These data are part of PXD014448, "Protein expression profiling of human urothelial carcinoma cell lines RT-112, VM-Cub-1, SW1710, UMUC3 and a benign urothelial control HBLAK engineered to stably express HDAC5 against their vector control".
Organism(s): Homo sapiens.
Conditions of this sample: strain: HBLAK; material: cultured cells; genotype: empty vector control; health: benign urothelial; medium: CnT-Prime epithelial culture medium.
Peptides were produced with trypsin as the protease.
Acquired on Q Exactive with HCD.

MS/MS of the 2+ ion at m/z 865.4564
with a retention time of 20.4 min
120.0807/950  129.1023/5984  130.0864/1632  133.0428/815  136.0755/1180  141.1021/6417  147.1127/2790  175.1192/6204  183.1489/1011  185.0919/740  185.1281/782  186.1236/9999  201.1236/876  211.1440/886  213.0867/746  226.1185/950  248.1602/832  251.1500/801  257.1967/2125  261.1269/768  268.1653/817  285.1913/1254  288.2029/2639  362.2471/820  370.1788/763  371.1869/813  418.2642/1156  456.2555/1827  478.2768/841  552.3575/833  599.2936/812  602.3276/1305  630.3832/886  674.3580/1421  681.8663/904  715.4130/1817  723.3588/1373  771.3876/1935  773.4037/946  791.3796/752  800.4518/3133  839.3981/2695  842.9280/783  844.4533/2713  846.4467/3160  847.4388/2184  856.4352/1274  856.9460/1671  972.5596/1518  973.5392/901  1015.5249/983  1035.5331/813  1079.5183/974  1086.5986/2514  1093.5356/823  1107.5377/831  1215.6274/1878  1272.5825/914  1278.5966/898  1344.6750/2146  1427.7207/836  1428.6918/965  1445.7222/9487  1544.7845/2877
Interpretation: [Carbamidomethyl]-KVTEENKELANELR (likely, 80%); K[Carbamidomethyl]VTEENKELANELR (long shot, 10%)
Species: Homo sapiens
Observed mass: 1728.898 Da
Labelled peaks for the first candidate:
120.0807/950 [n/a]  129.1023/5984 [n/a]  130.0864/1632 [n/a]  133.0428/815 [n/a]  136.0755/1180 [n/a]  141.1021/6417 [n/a]  147.1127/2790 [n/a]  175.1192/6204 [y(1)]  183.1489/1011 [n/a]  185.0919/740 [n/a]  185.1281/782 [internal LA]  186.1236/9999 [b(1)]  201.1236/876 [internal VT]  211.1440/886 [n/a]  213.0867/746 [n/a]  226.1185/950 [n/a]  248.1602/832 [n/a]  251.1500/801 [n/a]  257.1967/2125 [a(2)]  261.1269/768 [n/a]  268.1653/817 [b(2)-NH3]  285.1913/1254 [b(2)]  288.2029/2639 [y(2)]  362.2471/820 [n/a]  370.1788/763 [n/a]  371.1869/813 [n/a]  418.2642/1156 [n/a]  456.2555/1827 [n/a]  478.2768/841 [n/a]  552.3575/833 [n/a]  599.2936/812 [n/a]  602.3276/1305 [y(5)]  630.3832/886 [n/a]  674.3580/1421 [n/a]  681.8663/904 [n/a]  715.4130/1817 [y(6)]  723.3588/1373 [y(12)++]  771.3876/1935 [n/a]  773.4037/946 [n/a]  791.3796/752 [n/a]  800.4518/3133 [n/a]  839.3981/2695 [n/a]  842.9280/783 [n/a]  844.4533/2713 [y(7)]  846.4467/3160 [n/a]  847.4388/2184 [n/a]  856.4352/1274 [p-H2O++]  856.9460/1671 [p-NH3++]  972.5596/1518 [y(8)]  973.5392/901 [n/a]  1015.5249/983 [b(8)]  1035.5331/813 [n/a]  1079.5183/974 [n/a]  1086.5986/2514 [y(9)]  1093.5356/823 [n/a]  1107.5377/831 [n/a]  1215.6274/1878 [y(10)]  1272.5825/914 [n/a]  1278.5966/898 [n/a]  1344.6750/2146 [y(11)]  1427.7207/836 [y(12)-H2O]  1428.6918/965 [y(12)-NH3]  1445.7222/9487 [y(12)]  1544.7845/2877 [y(13)]